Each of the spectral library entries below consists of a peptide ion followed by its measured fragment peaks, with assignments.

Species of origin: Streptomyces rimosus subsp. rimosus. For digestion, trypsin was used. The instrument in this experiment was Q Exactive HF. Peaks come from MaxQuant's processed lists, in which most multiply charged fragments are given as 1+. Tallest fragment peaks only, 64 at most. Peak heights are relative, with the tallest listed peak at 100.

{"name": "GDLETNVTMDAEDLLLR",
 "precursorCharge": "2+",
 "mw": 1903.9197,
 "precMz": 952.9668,
 "mzs": [136.0761, 147.1134, 159.0912, 169.0973, 169.1340, 171.1123, 173.0914, 175.1196, 183.1496, 185.1288, 187.0712, 197.1290, 201.0878, 201.1235, 213.0876, 215.1396, 216.0976, 227.1029, 233.1657, 240.1341, 243.1342, 244.1663, 286.1402, 288.2024, 300.1560, 302.1545, 310.2128, 314.1691, 315.2038, 326.1711, 343.1954, 355.1983, 371.1895, 415.2374, 430.2413, 514.3721, 543.3019, 557.3109, 656.3835, 713.4196, 729.3480, 732.3976, 742.4238, 758.4380, 776.4034, 829.4864, 833.4137, 834.4184, 878.4454, 913.5002, 944.5066, 1018.5398, 1075.5482, 1132.5699, 1138.6616, 1176.5955, 1251.7634, 1275.6641, 1306.6552, 1308.7712, 1379.8083, 1389.7062, 1490.7673, 1492.9045],
 "intensities": [17, 6, 15, 6, 9, 5, 4, 21, 5, 7, 4, 13, 7, 6, 5, 16, 7, 8, 8, 4, 16, 9, 7, 6, 6, 11, 5, 7, 16, 5, 5, 6, 7, 6, 17, 9, 9, 5, 11, 4, 5, 6, 14, 6, 5, 14, 6, 10, 5, 12, 20, 11, 20, 10, 100, 68, 5, 21, 8, 20, 15, 15, 8, 5],
 "label": ["", "", "", "", "", "", "", "y(1)", "", "", "", "", "", "", "", "", "", "", "", "", "", "", "b(3)", "y(2)", "", "", "", "", "", "", "", "", "", "", "", "y(4)", "", "", "", "", "b(7)", "", "", "y(6)", "", "y(7)", "", "", "", "", "y(8)", "", "y(9)", "", "", "y(10)", "", "y(11)", "", "", "", "y(12)", "y(13)", ""]}
Confidence in the match: secure, 99%

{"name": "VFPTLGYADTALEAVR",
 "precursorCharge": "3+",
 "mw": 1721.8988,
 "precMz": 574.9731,
 "mzs": [120.0815, 129.1028, 130.0649, 136.0762, 141.1026, 143.1176, 147.1121, 155.0813, 157.1337, 158.0920, 159.0769, 159.0911, 167.0816, 169.0968, 169.1329, 171.1122, 175.1196, 177.1028, 183.1127, 183.1501, 185.0925, 185.1280, 185.1649, 191.0940, 197.1280, 199.1087, 199.1444, 199.1805, 201.0870, 201.1242, 204.1336, 211.1443, 213.0871, 213.1237, 215.1393, 219.1129, 219.1496, 226.1196, 227.1028, 229.1187, 241.1548, 242.1500, 245.1293, 247.1452, 254.1475, 261.1584, 263.1399, 274.1883, 280.1660, 294.1813, 298.1403, 298.1768, 299.1765, 303.1771, 304.1620, 345.2242, 415.1999, 474.2692, 476.2272, 557.2907, 587.3524, 658.3908, 759.4387, 874.4640],
 "intensities": [100, 22, 9, 62, 18, 9, 11, 9, 9, 9, 9, 22, 17, 12, 14, 14, 64, 9, 10, 17, 26, 14, 9, 14, 15, 18, 9, 12, 11, 46, 11, 12, 11, 32, 18, 9, 20, 27, 12, 18, 9, 9, 9, 9, 13, 18, 38, 40, 26, 12, 11, 13, 17, 11, 20, 20, 11, 30, 12, 20, 41, 12, 15, 11],
 "label": ["imm(F)", "", "", "imm(Y)", "", "", "", "", "", "y(1)-NH3", "", "", "", "", "", "", "y(1)", "", "", "", "", "", "", "", "", "", "", "", "", "", "", "", "", "", "", "", "a(2)", "", "", "", "", "", "", "b(2)", "", "", "", "y(2)", "", "y(5)^2", "", "", "", "", "", "y(3)", "", "y(4)", "", "", "y(5)", "y(6)", "y(7)", "y(8)"]}
Confidence in the match: secure, 99%

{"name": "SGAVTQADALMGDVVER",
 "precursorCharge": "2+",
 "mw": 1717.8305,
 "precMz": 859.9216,
 "mzs": [119.0820, 129.1028, 136.0759, 143.1181, 145.0610, 171.0766, 175.1193, 180.1021, 183.1130, 197.1291, 201.1238, 212.1035, 216.0984, 230.1139, 239.1143, 270.1429, 272.1228, 287.1716, 299.1365, 301.1503, 304.1620, 311.1707, 315.1663, 317.1466, 326.1694, 329.1823, 336.1206, 371.1930, 398.2072, 403.2328, 416.2214, 427.1937, 502.3002, 509.2404, 526.2598, 544.2732, 597.3007, 615.3115, 617.3292, 674.3491, 712.3319, 730.3415, 789.4119, 805.3883, 875.4409, 918.4688, 970.5262, 989.5108, 1031.5363, 1102.5754, 1104.5371, 1175.5732, 1182.6875, 1185.5995, 1225.6429, 1231.6086, 1285.6230, 1286.6099, 1303.6337, 1360.6583, 1387.6710, 1404.6788, 1481.8649, 1701.9036],
 "intensities": [3, 4, 10, 5, 16, 11, 28, 3, 3, 6, 7, 4, 71, 16, 5, 4, 4, 20, 7, 6, 6, 5, 14, 7, 4, 4, 4, 4, 10, 8, 9, 6, 31, 3, 8, 4, 3, 6, 3, 45, 3, 3, 11, 55, 10, 49, 3, 59, 10, 7, 77, 100, 3, 3, 6, 3, 10, 18, 43, 5, 4, 80, 4, 7],
 "label": ["", "", "", "", "b(2)", "", "y(1)", "", "internal-VT-H2O", "", "internal-VT", "internal-TQ-H2O", "b(3)", "internal-TQ", "", "", "internal-GDV", "a(4)", "", "internal-TQA", "y(2)", "internal-VTQ-H2O", "b(4)", "", "", "internal-VTQ", "", "internal-ADAL", "b(5)-H2O", "y(3)", "", "", "y(4)", "", "b(6)-H2O", "b(6)", "b(7)-H2O", "b(7)", "y(5)", "y(6)", "b(8)-H2O", "b(8)", "", "y(7)", "", "y(8)", "", "y(9)", "", "", "y(10)", "y(11)", "", "", "", "", "y(12)-H2O", "y(12)-NH3", "y(12)", "", "", "y(13)", "", ""]}
Confidence in the match: secure, 99%

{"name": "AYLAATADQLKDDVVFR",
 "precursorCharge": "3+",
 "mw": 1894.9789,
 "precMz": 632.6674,
 "mzs": [136.0762, 143.0819, 145.0976, 155.0820, 157.1341, 169.1339, 171.1135, 173.0926, 175.1195, 183.1497, 185.1290, 197.1290, 199.1082, 207.1134, 211.1443, 213.0877, 215.1397, 226.1192, 235.1083, 244.0933, 244.1297, 249.1604, 263.1400, 276.1025, 288.1187, 297.1570, 305.1634, 312.1563, 315.1303, 322.1884, 326.1715, 348.1927, 359.1566, 376.1825, 416.1779, 419.2325, 421.2563, 423.1695, 520.3259, 536.2698, 551.3078, 635.3532, 750.3791, 766.8969, 828.4978, 839.4065, 878.4743, 889.4952, 938.4631, 991.5598, 1024.6160, 1101.5905, 1102.5956, 1119.6185, 1217.6108, 1234.6449, 1305.6814, 1388.7109, 1406.7295, 1459.7556, 1477.7665, 1530.7943, 1548.8030, 1661.8876],
 "intensities": [86, 4, 5, 5, 10, 5, 4, 10, 19, 4, 18, 5, 5, 100, 6, 12, 4, 10, 72, 7, 7, 7, 24, 13, 7, 4, 4, 6, 6, 10, 5, 23, 4, 5, 4, 4, 8, 4, 23, 4, 7, 22, 43, 4, 5, 31, 64, 4, 4, 39, 4, 7, 17, 23, 4, 47, 49, 8, 57, 13, 69, 13, 89, 39],
 "label": ["imm(Y)", "internal-AA", "internal-AT-CO", "internal-AT-H2O", "internal-LA-CO", "", "", "internal-AT", "y(1)", "", "internal-LA", "", "", "a(2)", "", "", "", "", "b(2)", "internal-DQ", "internal-KD", "", "", "", "internal-TAD", "", "y(2)-NH3", "", "internal-ADQ", "y(2)", "", "b(3)", "internal-KDD", "", "internal-TADQ", "b(4)", "y(3)", "", "y(4)", "", "y(9)-H2O^2", "y(5)", "y(6)", "", "", "", "y(7)", "", "", "y(8)", "", "", "y(9)-NH3", "y(9)", "y(10)-NH3", "y(10)", "y(11)", "y(12)-H2O", "y(12)", "y(13)-H2O", "y(13)", "y(14)-H2O", "y(14)", "y(15)"]}
Confidence in the match: secure, 99%

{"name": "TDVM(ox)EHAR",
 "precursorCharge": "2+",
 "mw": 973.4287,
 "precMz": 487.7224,
 "mzs": [70.0659, 72.0818, 74.0610, 77.0081, 84.0813, 86.0968, 96.0480, 98.0968, 98.1922, 99.8434, 102.5244, 106.0445, 110.0722, 129.0657, 129.1029, 130.0867, 135.1036, 147.1133, 166.0610, 167.9786, 171.0765, 175.1193, 187.1083, 189.0872, 191.0910, 209.1052, 217.0830, 223.1560, 246.1565, 251.1507, 298.1480, 310.1760, 316.1519, 319.6842, 330.1514, 331.6985, 347.6859, 379.6857, 383.2150, 405.1996, 512.2578, 595.2944, 606.6809, 628.4055, 659.2963, 694.3622, 725.3522, 758.3530, 809.3885, 892.4261, 910.4457],
 "intensities": [21, 100, 49, 6, 42, 22, 9, 7, 7, 7, 7, 23, 81, 7, 25, 19, 7, 14, 22, 6, 23, 46, 23, 33, 55, 13, 77, 29, 24, 30, 8, 7, 7, 7, 18, 7, 36, 22, 31, 11, 58, 62, 8, 8, 40, 29, 10, 10, 9, 22, 25],
 "label": ["", "imm(V)", "a(1)", "", "", "", "", "", "", "", "", "", "imm(H)", "", "", "", "", "", "", "", "", "y(1)", "", "a(2)", "", "internal-HA", "b(2)", "", "y(2)", "", "", "", "b(3)", "", "y(5)^2", "", "y(6)-CH4SO^2", "y(6)^2", "y(3)", "", "y(4)", "y(5)-CH4SO", "", "", "y(5)", "y(6)-CH4SO", "", "y(6)", "y(7)-CH4SO", "", ""]}
Confidence in the match: secure, 99%